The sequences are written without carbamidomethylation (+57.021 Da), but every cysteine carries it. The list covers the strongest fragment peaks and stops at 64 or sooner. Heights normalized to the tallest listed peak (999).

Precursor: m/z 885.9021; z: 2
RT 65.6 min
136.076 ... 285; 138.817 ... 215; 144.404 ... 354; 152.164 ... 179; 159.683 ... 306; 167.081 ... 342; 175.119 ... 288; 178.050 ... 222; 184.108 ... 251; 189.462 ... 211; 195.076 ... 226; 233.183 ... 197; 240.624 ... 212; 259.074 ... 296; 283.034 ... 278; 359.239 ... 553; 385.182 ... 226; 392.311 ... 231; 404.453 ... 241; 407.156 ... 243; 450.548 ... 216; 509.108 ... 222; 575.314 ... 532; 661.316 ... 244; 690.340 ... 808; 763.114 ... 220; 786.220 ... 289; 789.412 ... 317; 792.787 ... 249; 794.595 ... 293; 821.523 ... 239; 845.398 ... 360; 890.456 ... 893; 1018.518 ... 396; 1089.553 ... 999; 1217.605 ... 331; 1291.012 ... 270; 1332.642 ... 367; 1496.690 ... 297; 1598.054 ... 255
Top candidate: QM(+15.99)YDQAQTVDTDALR 99%
Modifications: oxidation on M2
Formula: C72H115N21O29S
Calculated monoisotopic mass: 1769.7890 Da
Mass error: +0.3 ppm
Bond coverage: 10 of 14
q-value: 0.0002
Precursor neutral mass: 1769.790 Da
Marked peaks: 136.076 immonium Y | 175.119 y1 | 259.074 b2-NH3 | 359.239 y3 | 407.156 internal-YDQ | 575.314 y5 | 690.340 y6 | 789.412 y7 | 890.456 y8 | 1018.518 y9 | 1089.553 y10 | 1217.605 y11 | 1332.642 y12

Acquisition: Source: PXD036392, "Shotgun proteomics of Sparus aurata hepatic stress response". The material is from Sparus aurata. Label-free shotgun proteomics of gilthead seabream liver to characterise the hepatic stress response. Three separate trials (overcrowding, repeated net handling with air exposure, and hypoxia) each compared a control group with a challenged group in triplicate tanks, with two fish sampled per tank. The protein sample was treated with trypsin for digestion. Note that the instrument was Q Exactive.